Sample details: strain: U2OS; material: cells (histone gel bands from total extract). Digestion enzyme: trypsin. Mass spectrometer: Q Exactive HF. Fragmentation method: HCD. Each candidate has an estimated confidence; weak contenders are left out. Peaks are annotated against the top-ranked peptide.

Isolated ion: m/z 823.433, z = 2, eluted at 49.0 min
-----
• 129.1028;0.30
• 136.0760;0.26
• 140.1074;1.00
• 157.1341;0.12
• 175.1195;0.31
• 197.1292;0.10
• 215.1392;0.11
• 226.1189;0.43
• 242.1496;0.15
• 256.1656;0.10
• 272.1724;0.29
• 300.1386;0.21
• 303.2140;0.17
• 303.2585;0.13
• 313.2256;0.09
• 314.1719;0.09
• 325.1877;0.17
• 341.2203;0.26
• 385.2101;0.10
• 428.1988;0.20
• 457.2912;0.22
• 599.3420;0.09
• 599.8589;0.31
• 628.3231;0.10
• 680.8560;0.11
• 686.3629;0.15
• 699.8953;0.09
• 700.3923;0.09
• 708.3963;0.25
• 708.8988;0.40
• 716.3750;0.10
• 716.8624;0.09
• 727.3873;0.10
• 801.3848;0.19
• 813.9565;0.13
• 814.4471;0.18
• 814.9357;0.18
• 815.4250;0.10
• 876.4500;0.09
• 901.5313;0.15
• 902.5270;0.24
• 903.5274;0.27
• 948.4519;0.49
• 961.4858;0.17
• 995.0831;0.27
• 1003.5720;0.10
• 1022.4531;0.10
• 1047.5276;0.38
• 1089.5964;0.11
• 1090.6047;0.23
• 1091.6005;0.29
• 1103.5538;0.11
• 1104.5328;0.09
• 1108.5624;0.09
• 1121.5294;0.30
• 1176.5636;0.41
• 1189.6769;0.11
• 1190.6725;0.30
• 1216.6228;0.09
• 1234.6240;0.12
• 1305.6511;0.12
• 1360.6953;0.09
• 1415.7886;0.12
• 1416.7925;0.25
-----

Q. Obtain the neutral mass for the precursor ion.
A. A neutral mass of 1644.851 Da follows from (m/z − 1.00728) × 2.

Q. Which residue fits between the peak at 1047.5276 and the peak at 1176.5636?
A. gap=129.0360; residue=glutamate (E); residue mass=129.0426

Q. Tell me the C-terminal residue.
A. Arginine, i.e. R.

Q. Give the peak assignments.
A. y1 = 175.12, y2 = 272.17, y4 = 457.29, y6 = 686.36, y7 = 801.38, y8 = 948.45, y9 = 1047.53, y10 = 1176.56, y11 = 1360.70, y11²⁺ = 680.86, y12²⁺ = 716.38, b2 = 215.14, b5 = 599.34, b2-H2O = 197.13, internal AK(+56.03)E = 385.21

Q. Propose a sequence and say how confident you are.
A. {"LTAK(+56.03)EVFDNDGKPR": 0.90}

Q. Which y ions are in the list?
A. y1, y2, y4, y6, y7, y8, y9, y10, y11 and y12.

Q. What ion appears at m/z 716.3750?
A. The signal at m/z 716.3750 corresponds to y12²⁺, namely the last 12 residues (AKEVFDNDGKPR), charge 2+.

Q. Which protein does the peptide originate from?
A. Protein phosphatase 3 catalytic subunit alpha (PPP3CA, Q08209), residues 29 to 42.